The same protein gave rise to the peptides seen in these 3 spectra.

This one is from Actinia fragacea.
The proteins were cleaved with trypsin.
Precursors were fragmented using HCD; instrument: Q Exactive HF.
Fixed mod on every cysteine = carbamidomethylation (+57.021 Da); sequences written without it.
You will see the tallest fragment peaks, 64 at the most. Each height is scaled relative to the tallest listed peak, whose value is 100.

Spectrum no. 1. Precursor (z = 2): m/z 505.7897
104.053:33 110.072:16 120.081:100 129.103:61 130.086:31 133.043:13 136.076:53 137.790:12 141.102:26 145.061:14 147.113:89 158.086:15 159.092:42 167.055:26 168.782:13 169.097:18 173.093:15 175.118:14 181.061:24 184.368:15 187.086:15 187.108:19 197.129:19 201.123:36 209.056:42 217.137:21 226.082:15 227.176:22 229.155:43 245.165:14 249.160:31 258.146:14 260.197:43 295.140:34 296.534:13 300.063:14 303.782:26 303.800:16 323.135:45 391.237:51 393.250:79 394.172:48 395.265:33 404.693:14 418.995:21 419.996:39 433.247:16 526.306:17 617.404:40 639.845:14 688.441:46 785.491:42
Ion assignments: 147.113 y1 +K, 260.197 y2 +L, 391.237 y3 +M, 617.404 y5 +LL, 688.441 y6 +A, 785.491 y7 +P, 393.250 y7^2+, 226.082 b2 +(-17.03)-QN, 323.135 b3 +P, 394.172 b4 +A, 129.103 y1-H2O, 130.086 y1-NH3, 209.056 b2-NH3, 295.140 a3, 141.102 PA-CO internal, 169.097 PA internal, 227.176 LL internal, 395.265 PALL internal, 526.306 PALLM internal, 104.053 M immonium
Assignment: (-17.03)-QNPALLMLK
Est. probability: 99%

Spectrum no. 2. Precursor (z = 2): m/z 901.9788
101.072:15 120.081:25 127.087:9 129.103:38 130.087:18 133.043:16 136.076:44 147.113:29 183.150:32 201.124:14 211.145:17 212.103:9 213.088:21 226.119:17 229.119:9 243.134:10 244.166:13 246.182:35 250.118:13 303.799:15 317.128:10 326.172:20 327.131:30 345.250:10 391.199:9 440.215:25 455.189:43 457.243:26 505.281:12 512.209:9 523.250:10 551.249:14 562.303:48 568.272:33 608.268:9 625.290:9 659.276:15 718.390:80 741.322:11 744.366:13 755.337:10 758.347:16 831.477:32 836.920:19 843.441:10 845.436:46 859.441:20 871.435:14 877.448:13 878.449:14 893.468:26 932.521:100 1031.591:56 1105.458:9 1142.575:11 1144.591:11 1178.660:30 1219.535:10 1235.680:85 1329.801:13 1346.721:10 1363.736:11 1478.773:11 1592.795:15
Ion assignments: 147.113 y1 +K, 246.182 y2 +V, 345.250 y3 +V, 505.281 y4 +C, 562.303 y5 +G, 718.390 y7 +GV, 831.477 y8 +L, 932.521 y9 +T, 1031.591 y10 +V, 1178.660 y11 +F, 1235.680 y12 +G, 1363.736 y13 +Q, 845.436 y16^2+ +PDN, 211.145 b2 +LP, 326.172 b3 +D, 440.215 b4 +N, 568.272 b5 +Q, 625.290 b6 +G, 871.435 b8 +FV, 1142.575 b11 +TLG, 129.103 y1-H2O, 130.087 y1-NH3, 1346.721 y13-NH3, 836.920 y16-NH3^2+, 551.249 b5-NH3, 608.268 b6-NH3, 755.337 b7-NH3, 183.150 a2, 843.441 a8, 893.468 prec-NH3^2+, 201.124 VT internal, 213.088 PD internal, 317.128 VGC internal, 327.131 PDN internal, 455.189 PDNQ internal, 512.209 PDNQG internal, 659.276 PDNQGF internal, 101.072 Q immonium, 120.081 F immonium, 133.043 C(cam) immonium
Assignment: LPDNQGFVTLGVGCVVK
Est. probability: 99%

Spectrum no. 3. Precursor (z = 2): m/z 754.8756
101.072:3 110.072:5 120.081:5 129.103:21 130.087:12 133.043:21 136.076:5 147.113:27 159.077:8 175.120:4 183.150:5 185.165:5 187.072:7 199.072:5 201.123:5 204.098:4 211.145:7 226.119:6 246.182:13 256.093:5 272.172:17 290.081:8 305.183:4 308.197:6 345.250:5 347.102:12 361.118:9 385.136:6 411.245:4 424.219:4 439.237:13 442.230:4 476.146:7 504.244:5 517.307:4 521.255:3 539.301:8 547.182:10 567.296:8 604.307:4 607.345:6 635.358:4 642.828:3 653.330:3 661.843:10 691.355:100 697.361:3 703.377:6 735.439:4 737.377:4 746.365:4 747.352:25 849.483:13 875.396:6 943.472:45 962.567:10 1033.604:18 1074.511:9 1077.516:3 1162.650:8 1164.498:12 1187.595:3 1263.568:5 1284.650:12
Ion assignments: 147.113 y1 +K, 246.182 y2 +V, 345.250 y3 +V, 607.345 y5 +FD, 735.439 y6 +K, 849.483 y7 +N, 962.567 y8 +I, 1033.604 y9 +A, 517.307 y9^2+, 1162.650 y10 +E, 661.843 y11^2+ +C, 697.361 y12^2+ +A, 187.072 b2 +DA, 347.102 b3 +C, 476.146 b4 +E, 547.182 b5 +A, 1164.498 b10, 1263.568 b11 +V, 129.103 y1-H2O, 130.087 y1-NH3, 653.330 y11-NH3^2+, 159.077 a2, 746.365 prec-NH3^2+, 361.118 ACE internal, 120.081 F immonium, 133.043 C(cam) immonium
Assignment: DACEAINKFDVVK
Est. probability: 99%

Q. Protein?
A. Uncharacterized protein LOC116291958 (LOC116291958, A0A6P8HF54, Actinia tenebrosa).

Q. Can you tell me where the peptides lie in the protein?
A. LPDNQGFVTLGVGCVVK (15-31), QNPALLMLK (899-907), DACEAINKFDVVK (923-935).

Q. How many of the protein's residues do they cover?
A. covered=39; length=1076 residues; coverage=4%